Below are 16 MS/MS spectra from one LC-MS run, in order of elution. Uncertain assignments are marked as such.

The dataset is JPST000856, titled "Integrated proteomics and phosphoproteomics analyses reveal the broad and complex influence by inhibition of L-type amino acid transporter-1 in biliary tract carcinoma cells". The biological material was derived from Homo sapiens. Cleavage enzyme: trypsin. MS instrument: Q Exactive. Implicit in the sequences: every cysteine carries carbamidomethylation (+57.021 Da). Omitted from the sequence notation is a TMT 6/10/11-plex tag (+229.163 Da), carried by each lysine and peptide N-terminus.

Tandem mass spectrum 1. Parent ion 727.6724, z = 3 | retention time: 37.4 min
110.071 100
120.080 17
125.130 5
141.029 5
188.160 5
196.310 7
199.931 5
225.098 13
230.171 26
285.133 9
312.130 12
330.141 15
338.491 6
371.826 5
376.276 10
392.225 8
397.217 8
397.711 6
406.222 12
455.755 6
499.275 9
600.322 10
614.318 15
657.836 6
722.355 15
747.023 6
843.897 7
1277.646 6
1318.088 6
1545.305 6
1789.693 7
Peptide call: RGGHSSVSTESESSSFHSS [90%]
Intensity explained: 74%
Protein's organism: Homo sapiens
Identified fragments:
110.071 100 imm H
120.080 17 imm F
125.130 5 ?
141.029 5 ?
188.160 5 ?
196.310 7 ?
199.931 5 ?
225.098 13 internal-HS
230.171 26 intact tag
285.133 9 internal-FH
312.130 12 y3-H2O
330.141 15 y3
338.491 6 ?
371.826 5 ?
376.276 10 ?
392.225 8 ?
397.217 8 b6-H2O(2+)
397.711 6 b6-NH3(2+)
406.222 12 b6(2+)
455.755 6 b7(2+)
499.275 9 b8(2+)
600.322 10 ?
614.318 15 b10(2+)
657.836 6 b11(2+)
722.355 15 b12(2+)
747.023 6 ?
843.897 7 b15-H2O(2+)
1277.646 6 ?
1318.088 6 ?
1545.305 6 ?
1789.693 7 ?

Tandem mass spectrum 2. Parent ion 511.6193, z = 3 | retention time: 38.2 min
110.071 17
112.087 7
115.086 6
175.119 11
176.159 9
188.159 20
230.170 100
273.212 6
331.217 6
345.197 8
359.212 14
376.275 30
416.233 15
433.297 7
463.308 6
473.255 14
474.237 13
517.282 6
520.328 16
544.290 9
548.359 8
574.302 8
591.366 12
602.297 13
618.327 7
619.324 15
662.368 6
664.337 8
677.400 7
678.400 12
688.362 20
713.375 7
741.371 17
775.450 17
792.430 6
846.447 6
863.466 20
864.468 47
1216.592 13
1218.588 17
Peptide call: ENERPSAGSK [99%]
Intensity explained: 46%
Protein's organism: Homo sapiens
Identified fragments:
110.071 17 ?
112.087 7 imm R-NH3
115.086 6 ?
175.119 11 ?
176.159 9 ?
188.159 20 ?
230.170 100 intact tag
273.212 6 ?
331.217 6 a1
345.197 8 ?
359.212 14 b1
376.275 30 y1
416.233 15 ?
433.297 7 ?
463.308 6 y2
473.255 14 b2
474.237 13 ?
517.282 6 ?
520.328 16 y3
544.290 9 ?
548.359 8 ?
574.302 8 a3
591.366 12 y4
602.297 13 b3
618.327 7 ?
619.324 15 ?
662.368 6 ?
664.337 8 ?
677.400 7 ?
678.400 12 y5
688.362 20 ?
713.375 7 ?
741.371 17 b4-NH3
775.450 17 y6
792.430 6 ?
846.447 6 ?
863.466 20 ?
864.468 47 ?
1216.592 13 ?
1218.588 17 ?

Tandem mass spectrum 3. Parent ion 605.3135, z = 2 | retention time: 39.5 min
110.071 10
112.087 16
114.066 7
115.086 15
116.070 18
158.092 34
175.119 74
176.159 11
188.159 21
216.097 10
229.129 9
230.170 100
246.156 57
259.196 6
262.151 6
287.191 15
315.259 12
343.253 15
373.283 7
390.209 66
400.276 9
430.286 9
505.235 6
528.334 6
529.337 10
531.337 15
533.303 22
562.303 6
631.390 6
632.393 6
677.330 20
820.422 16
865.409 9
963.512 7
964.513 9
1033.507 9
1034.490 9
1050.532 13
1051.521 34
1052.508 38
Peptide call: GTSSDTSLGR [65%]
Identified fragments:
110.071 10 ?
112.087 16 imm R-NH3
114.066 7 ?
115.086 15 ?
116.070 18 ?
158.092 34 y1-NH3
175.119 74 y1
176.159 11 ?
188.159 21 ?
216.097 10 ?
229.129 9 ?
230.170 100 intact tag
246.156 57 ?
259.196 6 a1
262.151 6 ?
287.191 15 b1
315.259 12 ?
343.253 15 ?
373.283 7 ?
390.209 66 ?
400.276 9 ?
430.286 9 ?
505.235 6 ?
528.334 6 ?
529.337 10 ?
531.337 15 ?
533.303 22 y5
562.303 6 b4
631.390 6 ?
632.393 6 ?
677.330 20 b5
820.422 16 ?
865.409 9 b7
963.512 7 ?
964.513 9 ?
1033.507 9 ?
1034.490 9 ?
1050.532 13 ?
1051.521 34 ?
1052.508 38 ?

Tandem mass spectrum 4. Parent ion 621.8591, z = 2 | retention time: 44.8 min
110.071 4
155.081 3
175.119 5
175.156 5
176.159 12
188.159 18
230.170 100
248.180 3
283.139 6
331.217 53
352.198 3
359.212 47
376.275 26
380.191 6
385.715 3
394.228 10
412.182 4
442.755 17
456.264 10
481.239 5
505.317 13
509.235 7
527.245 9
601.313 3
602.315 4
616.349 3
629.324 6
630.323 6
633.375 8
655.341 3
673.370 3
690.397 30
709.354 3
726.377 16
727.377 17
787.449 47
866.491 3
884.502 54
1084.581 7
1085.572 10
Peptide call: EPPGQEK [99%]
Intensity explained: 76%
Protein's organism: Homo sapiens
Identified fragments:
110.071 4 ?
155.081 3 internal-PG
175.119 5 ?
175.156 5 ?
176.159 12 ?
188.159 18 ?
230.170 100 intact tag
248.180 3 ?
283.139 6 internal-PGQ
331.217 53 a1
352.198 3 ?
359.212 47 b1
376.275 26 y1
380.191 6 internal-PPGQ
385.715 3 y5-NH3(2+)
394.228 10 y5(2+)
412.182 4 internal-PGQE
442.755 17 y6(2+)
456.264 10 b2
481.239 5 ?
505.317 13 y2
509.235 7 internal-PPGQE
527.245 9 ?
601.313 3 ?
602.315 4 ?
616.349 3 y3-NH3
629.324 6 ?
630.323 6 ?
633.375 8 y3
655.341 3 ?
673.370 3 y4-NH3
690.397 30 y4
709.354 3 ?
726.377 16 ?
727.377 17 ?
787.449 47 y5
866.491 3 y6-H2O
884.502 54 y6
1084.581 7 ?
1085.572 10 ?

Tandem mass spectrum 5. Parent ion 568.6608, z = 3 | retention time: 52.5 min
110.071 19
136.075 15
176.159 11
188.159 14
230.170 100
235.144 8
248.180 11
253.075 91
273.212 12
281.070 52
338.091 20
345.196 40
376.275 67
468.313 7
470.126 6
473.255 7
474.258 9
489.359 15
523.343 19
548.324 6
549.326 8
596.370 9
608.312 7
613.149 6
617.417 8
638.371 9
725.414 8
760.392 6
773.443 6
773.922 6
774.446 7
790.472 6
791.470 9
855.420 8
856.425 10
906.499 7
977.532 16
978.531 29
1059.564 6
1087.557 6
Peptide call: VRQEESEQIK [90%]
Intensity explained: 34%
Protein's organism: Homo sapiens
Identified fragments:
110.071 19 ?
136.075 15 ?
176.159 11 ?
188.159 14 ?
230.170 100 intact tag
235.144 8 ?
248.180 11 ?
253.075 91 ?
273.212 12 ?
281.070 52 ?
338.091 20 ?
345.196 40 ?
376.275 67 y1
468.313 7 b2-NH3
470.126 6 ?
473.255 7 y6-NH3(2+)
474.258 9 ?
489.359 15 y2
523.343 19 ?
548.324 6 ?
549.326 8 ?
596.370 9 b3-NH3
608.312 7 b8(2+)
613.149 6 ?
617.417 8 y3
638.371 9 ?
725.414 8 b4-NH3
760.392 6 ?
773.443 6 ?
773.922 6 ?
774.446 7 ?
790.472 6 ?
791.470 9 ?
855.420 8 ?
856.425 10 ?
906.499 7 ?
977.532 16 ?
978.531 29 ?
1059.564 6 a7
1087.557 6 b7

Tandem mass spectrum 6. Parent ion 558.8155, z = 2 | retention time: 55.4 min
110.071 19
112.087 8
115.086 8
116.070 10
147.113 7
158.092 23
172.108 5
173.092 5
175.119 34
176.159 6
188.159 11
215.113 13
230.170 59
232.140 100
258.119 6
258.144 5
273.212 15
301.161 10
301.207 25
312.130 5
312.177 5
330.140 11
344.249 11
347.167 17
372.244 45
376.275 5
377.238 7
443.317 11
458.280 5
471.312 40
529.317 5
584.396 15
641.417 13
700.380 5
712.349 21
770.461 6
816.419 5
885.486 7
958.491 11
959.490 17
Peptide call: unassigned

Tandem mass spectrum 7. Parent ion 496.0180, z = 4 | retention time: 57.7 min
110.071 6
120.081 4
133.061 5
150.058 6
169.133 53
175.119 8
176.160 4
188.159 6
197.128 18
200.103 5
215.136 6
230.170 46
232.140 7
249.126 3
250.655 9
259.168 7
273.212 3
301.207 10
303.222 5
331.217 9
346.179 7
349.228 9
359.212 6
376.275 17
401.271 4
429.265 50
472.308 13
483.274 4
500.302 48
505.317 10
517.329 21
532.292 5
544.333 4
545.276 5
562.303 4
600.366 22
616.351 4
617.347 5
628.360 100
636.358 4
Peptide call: EGEQKGEEMEK [90%]
Intensity explained: 17%
Protein's organism: Homo sapiens
Identified fragments:
110.071 6 ?
120.081 4 ?
133.061 5 ?
150.058 6 ?
169.133 53 ?
175.119 8 ?
176.160 4 ?
188.159 6 ?
197.128 18 ?
200.103 5 ?
215.136 6 ?
230.170 46 intact tag
232.140 7 ?
249.126 3 ?
250.655 9 ?
259.168 7 ?
273.212 3 ?
301.207 10 ?
303.222 5 ?
331.217 9 a1
346.179 7 ?
349.228 9 ?
359.212 6 b1
376.275 17 y1
401.271 4 ?
429.265 50 ?
472.308 13 ?
483.274 4 ?
500.302 48 ?
505.317 10 y2
517.329 21 ?
532.292 5 ?
544.333 4 ?
545.276 5 b3
562.303 4 ?
600.366 22 ?
616.351 4 ?
617.347 5 ?
628.360 100 ?
636.358 4 y3

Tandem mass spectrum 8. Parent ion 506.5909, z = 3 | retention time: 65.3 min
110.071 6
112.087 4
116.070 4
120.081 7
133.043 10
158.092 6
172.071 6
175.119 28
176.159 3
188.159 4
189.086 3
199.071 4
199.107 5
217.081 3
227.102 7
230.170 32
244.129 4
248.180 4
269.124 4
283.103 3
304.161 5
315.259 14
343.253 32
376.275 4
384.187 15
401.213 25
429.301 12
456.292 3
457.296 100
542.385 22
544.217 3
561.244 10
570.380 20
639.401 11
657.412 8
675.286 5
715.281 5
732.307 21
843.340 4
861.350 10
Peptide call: INISEGNCPER [99%]
Intensity explained: 90%
Identified fragments:
110.071 6 ?
112.087 4 imm R-NH3
116.070 4 ?
120.081 7 ?
133.043 10 imm C(cam)
158.092 6 y1-NH3
172.071 6 internal-GN
175.119 28 y1
176.159 3 ?
188.159 4 ?
189.086 3 internal-SE-CO
199.071 4 internal-SE-H2O
199.107 5 internal-PE-CO
217.081 3 internal-SE
227.102 7 internal-PE
230.170 32 intact tag
244.129 4 ?
248.180 4 ?
269.124 4 ?
283.103 3 ?
304.161 5 y2
315.259 14 a1
343.253 32 b1
376.275 4 ?
384.187 15 y3-NH3
401.213 25 y3
429.301 12 a2
456.292 3 ?
457.296 100 b2
542.385 22 a3
544.217 3 y4-NH3
561.244 10 y4
570.380 20 b3
639.401 11 b4-H2O
657.412 8 b4
675.286 5 y5
715.281 5 y6-NH3
732.307 21 y6
843.340 4 y7-H2O
861.350 10 y7

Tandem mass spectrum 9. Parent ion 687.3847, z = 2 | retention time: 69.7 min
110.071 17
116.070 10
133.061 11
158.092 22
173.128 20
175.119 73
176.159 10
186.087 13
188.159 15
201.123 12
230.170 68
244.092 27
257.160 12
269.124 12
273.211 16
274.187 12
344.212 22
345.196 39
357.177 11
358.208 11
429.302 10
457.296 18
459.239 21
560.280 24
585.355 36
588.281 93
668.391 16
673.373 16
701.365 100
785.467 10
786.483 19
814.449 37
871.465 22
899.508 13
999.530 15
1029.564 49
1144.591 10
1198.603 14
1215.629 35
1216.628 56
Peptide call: DNELIGQTVR [99%]
Intensity explained: 66%
Protein's organism: Homo sapiens
Identified fragments:
110.071 17 ?
116.070 10 ?
133.061 11 ?
158.092 22 y1-NH3
173.128 20 internal-TV-CO
175.119 73 y1
176.159 10 ?
186.087 13 internal-GQ
188.159 15 ?
201.123 12 internal-TV
230.170 68 intact tag
244.092 27 internal-NE
257.160 12 y2-NH3
269.124 12 ?
273.211 16 ?
274.187 12 y2
344.212 22 ?
345.196 39 b1
357.177 11 internal-NEL
358.208 11 y3-NH3
429.302 10 ?
457.296 18 ?
459.239 21 b2
560.280 24 ?
585.355 36 ?
588.281 93 b3
668.391 16 ?
673.373 16 a4
701.365 100 b4
785.467 10 ?
786.483 19 y7
814.449 37 b5
871.465 22 b6
899.508 13 ?
999.530 15 b7
1029.564 49 y9
1144.591 10 ?
1198.603 14 ?
1215.629 35 ?
1216.628 56 ?

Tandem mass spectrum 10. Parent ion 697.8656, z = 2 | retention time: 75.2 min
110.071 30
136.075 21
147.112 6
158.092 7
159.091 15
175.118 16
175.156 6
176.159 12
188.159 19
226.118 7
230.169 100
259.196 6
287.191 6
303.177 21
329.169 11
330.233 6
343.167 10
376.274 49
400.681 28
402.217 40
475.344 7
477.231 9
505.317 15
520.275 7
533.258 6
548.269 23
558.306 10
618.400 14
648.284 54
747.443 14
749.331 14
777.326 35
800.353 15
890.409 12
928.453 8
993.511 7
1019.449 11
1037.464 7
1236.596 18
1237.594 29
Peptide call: GDMDELEK [99%]
Intensity explained: 53%
Protein's organism: Homo sapiens
Identified fragments:
110.071 30 ?
136.075 21 ?
147.112 6 ?
158.092 7 ?
159.091 15 ?
175.118 16 ?
175.156 6 ?
176.159 12 ?
188.159 19 ?
226.118 7 ?
230.169 100 intact tag
259.196 6 a1
287.191 6 b1
303.177 21 ?
329.169 11 ?
330.233 6 ?
343.167 10 ?
376.274 49 y1
400.681 28 ?
402.217 40 b2
475.344 7 ?
477.231 9 ?
505.317 15 y2
520.275 7 ?
533.258 6 b3
548.269 23 ?
558.306 10 ?
618.400 14 y3
648.284 54 b4
747.443 14 y4
749.331 14 a5
777.326 35 b5
800.353 15 ?
890.409 12 b6
928.453 8 ?
993.511 7 y6
1019.449 11 b7
1037.464 7 ?
1236.596 18 ?
1237.594 29 ?

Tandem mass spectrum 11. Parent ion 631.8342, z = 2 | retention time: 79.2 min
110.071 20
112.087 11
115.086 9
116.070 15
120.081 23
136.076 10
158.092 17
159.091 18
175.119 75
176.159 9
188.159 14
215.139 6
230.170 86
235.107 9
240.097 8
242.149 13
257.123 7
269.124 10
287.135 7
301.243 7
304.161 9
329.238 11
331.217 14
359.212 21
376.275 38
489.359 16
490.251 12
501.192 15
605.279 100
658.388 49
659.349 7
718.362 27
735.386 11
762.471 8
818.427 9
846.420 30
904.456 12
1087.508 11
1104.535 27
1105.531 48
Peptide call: EMDLQIER [99%]
Intensity explained: 58%
Protein's organism: Homo sapiens
Identified fragments:
110.071 20 ?
112.087 11 imm R-NH3
115.086 9 ?
116.070 15 ?
120.081 23 ?
136.076 10 ?
158.092 17 y1-NH3
159.091 18 ?
175.119 75 y1
176.159 9 ?
188.159 14 ?
215.139 6 ?
230.170 86 intact tag
235.107 9 ?
240.097 8 ?
242.149 13 internal-LQ
257.123 7 ?
269.124 10 ?
287.135 7 y2-NH3
301.243 7 ?
304.161 9 y2
329.238 11 ?
331.217 14 a1
359.212 21 b1
376.275 38 ?
489.359 16 ?
490.251 12 b2
501.192 15 ?
605.279 100 b3
658.388 49 y5
659.349 7 ?
718.362 27 b4
735.386 11 ?
762.471 8 ?
818.427 9 a5
846.420 30 b5
904.456 12 y7
1087.508 11 ?
1104.535 27 ?
1105.531 48 ?

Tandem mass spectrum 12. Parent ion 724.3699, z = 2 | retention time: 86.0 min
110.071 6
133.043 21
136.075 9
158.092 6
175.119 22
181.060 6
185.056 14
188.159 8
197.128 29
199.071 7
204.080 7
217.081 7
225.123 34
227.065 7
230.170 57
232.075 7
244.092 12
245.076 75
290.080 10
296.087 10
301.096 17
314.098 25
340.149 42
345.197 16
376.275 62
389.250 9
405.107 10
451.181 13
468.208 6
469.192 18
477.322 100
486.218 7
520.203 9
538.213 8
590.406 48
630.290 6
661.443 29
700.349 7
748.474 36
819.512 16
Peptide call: no peptide assigned

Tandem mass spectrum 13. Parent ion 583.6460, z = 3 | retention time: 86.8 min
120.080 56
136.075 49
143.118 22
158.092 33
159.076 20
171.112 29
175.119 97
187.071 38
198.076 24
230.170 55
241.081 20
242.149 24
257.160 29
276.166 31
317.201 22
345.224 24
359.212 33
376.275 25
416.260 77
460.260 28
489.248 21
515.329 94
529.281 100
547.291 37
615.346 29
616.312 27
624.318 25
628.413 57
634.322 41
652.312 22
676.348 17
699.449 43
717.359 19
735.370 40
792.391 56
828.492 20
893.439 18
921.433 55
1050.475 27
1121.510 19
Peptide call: ETSSTGEEALVAAVR [99%]
Intensity explained: 77%
Protein's organism: Homo sapiens
Identified fragments:
120.080 56 ?
136.075 49 ?
143.118 22 internal-VA-CO
158.092 33 y1-NH3
159.076 20 internal-TG
171.112 29 internal-VA
175.119 97 y1
187.071 38 internal-GE
198.076 24 ?
230.170 55 intact tag
241.081 20 ?
242.149 24 internal-VAA
257.160 29 y2-NH3
276.166 31 ?
317.201 22 ?
345.224 24 y3
359.212 33 b1
376.275 25 ?
416.260 77 y4
460.260 28 b2
489.248 21 ?
515.329 94 y5
529.281 100 b3-H2O
547.291 37 b3
615.346 29 ?
616.312 27 b4-H2O
624.318 25 ?
628.413 57 y6
634.322 41 b4
652.312 22 ?
676.348 17 ?
699.449 43 y7
717.359 19 b5-H2O
735.370 40 b5
792.391 56 b6
828.492 20 y8
893.439 18 a7
921.433 55 b7
1050.475 27 b8
1121.510 19 b9

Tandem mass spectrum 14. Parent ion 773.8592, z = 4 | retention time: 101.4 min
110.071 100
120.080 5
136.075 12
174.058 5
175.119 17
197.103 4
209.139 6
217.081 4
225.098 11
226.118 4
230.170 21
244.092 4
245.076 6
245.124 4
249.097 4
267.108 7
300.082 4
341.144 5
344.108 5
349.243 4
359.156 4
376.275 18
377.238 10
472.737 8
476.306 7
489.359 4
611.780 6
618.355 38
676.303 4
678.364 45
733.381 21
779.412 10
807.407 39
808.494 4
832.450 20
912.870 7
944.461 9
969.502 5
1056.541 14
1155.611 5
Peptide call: FVSDEHYDENEDDLVSHVDGSVISR [99%]
Intensity explained: 89%
Protein's organism: Homo sapiens
Identified fragments:
110.071 100 imm H
120.080 5 imm F
136.075 12 imm Y
174.058 5 ?
175.119 17 y1
197.103 4 internal-SH-CO
209.139 6 ?
217.081 4 internal-DE-CO
225.098 11 internal-SH
226.118 4 ?
230.170 21 intact tag
244.092 4 internal-EN
245.076 6 internal-DE
245.124 4 y2-NH3
249.097 4 internal-EH-H2O
267.108 7 internal-EH
300.082 4 ?
341.144 5 ?
344.108 5 ?
349.243 4 a1
359.156 4 internal-VDGS
376.275 18 ?
377.238 10 b1
472.737 8 b6(2+)
476.306 7 b2
489.359 4 ?
611.780 6 b8(2+)
618.355 38 y6
676.303 4 b9(2+)
678.364 45 b4
733.381 21 y7
779.412 10 a5
807.407 39 b5
808.494 4 ?
832.450 20 y8
912.870 7 b13(2+)
944.461 9 b6
969.502 5 y9
1056.541 14 y10
1155.611 5 y11

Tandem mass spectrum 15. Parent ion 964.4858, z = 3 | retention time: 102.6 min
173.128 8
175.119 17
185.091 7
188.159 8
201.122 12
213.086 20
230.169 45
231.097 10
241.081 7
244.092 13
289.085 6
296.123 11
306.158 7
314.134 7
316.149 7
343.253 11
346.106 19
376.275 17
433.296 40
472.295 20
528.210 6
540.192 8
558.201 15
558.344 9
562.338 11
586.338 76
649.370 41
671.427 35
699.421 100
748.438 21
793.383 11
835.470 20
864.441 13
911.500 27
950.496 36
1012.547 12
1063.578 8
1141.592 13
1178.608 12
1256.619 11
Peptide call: no confident match

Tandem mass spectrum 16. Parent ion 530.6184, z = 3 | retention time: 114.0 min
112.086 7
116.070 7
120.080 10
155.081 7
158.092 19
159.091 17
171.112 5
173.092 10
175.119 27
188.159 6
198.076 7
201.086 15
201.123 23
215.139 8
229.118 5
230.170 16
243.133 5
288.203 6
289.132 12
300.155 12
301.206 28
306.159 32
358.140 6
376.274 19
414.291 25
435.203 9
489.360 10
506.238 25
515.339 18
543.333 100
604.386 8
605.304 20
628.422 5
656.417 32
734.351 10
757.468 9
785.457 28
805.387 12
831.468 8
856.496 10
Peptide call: ALELEAEVAEMR [99%]
Intensity explained: 83%
Protein's organism: Homo sapiens
Identified fragments:
112.086 7 imm R-NH3
116.070 7 ?
120.080 10 ?
155.081 7 ?
158.092 19 y1-NH3
159.091 17 ?
171.112 5 internal-VA
173.092 10 internal-EA-CO
175.119 27 y1
188.159 6 ?
198.076 7 ?
201.086 15 internal-EA
201.123 23 internal-EV-CO
215.139 8 internal-LE-CO
229.118 5 internal-EV
230.170 16 intact tag
243.133 5 internal-LE
288.203 6 ?
289.132 12 y2-NH3
300.155 12 internal-AEV
301.206 28 b1
306.159 32 y2
358.140 6 ?
376.274 19 ?
414.291 25 b2
435.203 9 y3
489.360 10 ?
506.238 25 y4
515.339 18 a3
543.333 100 b3
604.386 8 ?
605.304 20 y5
628.422 5 a4
656.417 32 b4
734.351 10 y6
757.468 9 a5
785.457 28 b5
805.387 12 y7
831.468 8 ?
856.496 10 b6